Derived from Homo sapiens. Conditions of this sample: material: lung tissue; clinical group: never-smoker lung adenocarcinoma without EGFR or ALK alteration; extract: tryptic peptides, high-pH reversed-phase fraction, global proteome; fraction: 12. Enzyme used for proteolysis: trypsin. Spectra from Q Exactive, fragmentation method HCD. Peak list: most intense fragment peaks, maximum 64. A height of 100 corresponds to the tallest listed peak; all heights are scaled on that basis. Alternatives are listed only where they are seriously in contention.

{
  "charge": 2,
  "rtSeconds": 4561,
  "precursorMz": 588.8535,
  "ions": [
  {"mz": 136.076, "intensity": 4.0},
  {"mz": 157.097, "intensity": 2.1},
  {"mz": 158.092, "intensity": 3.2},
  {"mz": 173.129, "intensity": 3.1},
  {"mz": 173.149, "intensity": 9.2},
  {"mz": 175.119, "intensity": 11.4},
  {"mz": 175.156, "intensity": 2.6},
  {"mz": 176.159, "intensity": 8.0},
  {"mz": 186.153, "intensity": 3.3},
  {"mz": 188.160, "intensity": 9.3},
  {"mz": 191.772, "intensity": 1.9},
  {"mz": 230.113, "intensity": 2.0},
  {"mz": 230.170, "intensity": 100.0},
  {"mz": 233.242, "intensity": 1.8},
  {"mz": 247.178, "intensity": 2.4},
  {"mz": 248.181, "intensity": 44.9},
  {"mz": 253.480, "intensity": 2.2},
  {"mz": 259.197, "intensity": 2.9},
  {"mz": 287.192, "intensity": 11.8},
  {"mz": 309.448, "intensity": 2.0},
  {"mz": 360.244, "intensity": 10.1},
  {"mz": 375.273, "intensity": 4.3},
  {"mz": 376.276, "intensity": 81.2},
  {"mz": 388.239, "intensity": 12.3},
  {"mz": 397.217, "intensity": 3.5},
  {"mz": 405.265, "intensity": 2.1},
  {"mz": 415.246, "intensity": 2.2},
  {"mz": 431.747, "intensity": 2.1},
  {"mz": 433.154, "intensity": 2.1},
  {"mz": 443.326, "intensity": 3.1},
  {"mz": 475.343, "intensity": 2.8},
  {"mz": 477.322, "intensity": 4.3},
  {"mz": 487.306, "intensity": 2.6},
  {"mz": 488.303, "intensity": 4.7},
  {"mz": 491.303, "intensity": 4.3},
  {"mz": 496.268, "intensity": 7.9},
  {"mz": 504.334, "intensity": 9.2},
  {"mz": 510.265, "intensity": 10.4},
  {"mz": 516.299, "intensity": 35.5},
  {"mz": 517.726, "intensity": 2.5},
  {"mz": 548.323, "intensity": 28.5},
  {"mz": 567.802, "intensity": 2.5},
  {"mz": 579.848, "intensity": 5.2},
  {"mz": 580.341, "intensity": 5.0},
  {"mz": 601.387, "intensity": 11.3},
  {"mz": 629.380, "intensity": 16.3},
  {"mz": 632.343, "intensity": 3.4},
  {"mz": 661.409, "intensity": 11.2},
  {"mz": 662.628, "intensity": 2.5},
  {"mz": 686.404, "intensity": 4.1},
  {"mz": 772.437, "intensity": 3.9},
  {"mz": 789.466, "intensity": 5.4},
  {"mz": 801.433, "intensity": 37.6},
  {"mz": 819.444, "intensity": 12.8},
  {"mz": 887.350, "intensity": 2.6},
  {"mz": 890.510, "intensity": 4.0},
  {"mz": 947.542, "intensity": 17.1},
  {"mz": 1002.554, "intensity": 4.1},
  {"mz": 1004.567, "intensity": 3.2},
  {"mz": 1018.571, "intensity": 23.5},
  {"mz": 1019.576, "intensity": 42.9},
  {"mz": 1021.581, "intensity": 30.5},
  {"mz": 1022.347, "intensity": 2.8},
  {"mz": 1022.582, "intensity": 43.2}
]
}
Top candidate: [TMT6plex]-GTQLGDK[TMT6plex]
Match confidence: 99%
Molecular formula: C45[13C]8H91N11[15N]2O16
Monoisotopic mass: 1175.6916 Da
Precursor mass error: +0.7 ppm
Cleavages seen: 6 of 6
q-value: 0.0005
Source protein: Guided entry of tail-anchored proteins factor CAMLG (CAMLG, P49069)
Location: 107-113
Precursor neutral mass: 1175.692 Da
Order taken from the database: none
Annotated peaks: whole tag at 230.170, a1 at 259.197, b1 at 287.192, a2 at 360.244, y1 at 376.276, b2 at 388.239, a3 at 488.303, y2 at 491.303, b3 at 516.299, y3 at 548.323, p-H2O^2+ at 579.848, p-NH3^2+ at 580.341, a4 at 601.387, b4 at 629.380, y4 at 661.409, b5 at 686.404, y5-NH3 at 772.437, y5 at 789.466, b6 at 801.433, y6 at 890.510